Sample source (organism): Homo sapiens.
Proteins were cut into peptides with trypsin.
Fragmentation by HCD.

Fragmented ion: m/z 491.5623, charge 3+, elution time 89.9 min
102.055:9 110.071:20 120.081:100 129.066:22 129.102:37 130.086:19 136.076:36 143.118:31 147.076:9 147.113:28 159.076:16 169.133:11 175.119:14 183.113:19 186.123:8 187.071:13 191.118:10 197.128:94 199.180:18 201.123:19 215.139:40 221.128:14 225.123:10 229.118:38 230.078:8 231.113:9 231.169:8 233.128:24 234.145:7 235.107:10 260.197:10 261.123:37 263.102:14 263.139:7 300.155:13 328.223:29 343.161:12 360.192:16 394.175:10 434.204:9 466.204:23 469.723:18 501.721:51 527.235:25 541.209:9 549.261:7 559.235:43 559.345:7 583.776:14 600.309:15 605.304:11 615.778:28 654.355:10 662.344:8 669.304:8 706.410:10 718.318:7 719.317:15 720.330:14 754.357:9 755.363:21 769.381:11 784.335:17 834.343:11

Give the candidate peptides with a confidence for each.
EILDAFDKM[Oxidation]C[Carbamidomethyl]SK
Assignment confidence: 0.99
Alternatives: -

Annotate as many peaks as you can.
a1 at 102.055; immonium F at 120.081; y1-H2O at 129.102; y1-NH3 at 130.086; y1 at 147.113; a2 at 215.139; b2-H2O at 225.123; y2 at 234.145; int. LDA at 300.155; a3 at 328.223; y3 at 394.175; y7-CH4SO^2 at 434.204; y7^2 at 466.204; y8-CH4SO^2 at 469.723; y8^2 at 501.721; y9-CH4SO^2 at 527.235; y4 at 541.209; y9^2 at 559.235; y10-CH4SO^2 at 583.776; y5-CH4SO at 605.304; y10^2 at 615.778; y5 at 669.304; y6-CH4SO at 720.330; y6 at 784.335

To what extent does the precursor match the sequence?
Computed m/z 491.5635, giving -2.5 ppm error.

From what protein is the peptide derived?
Prosaposin (PSAP, P07602), residues 337 to 348.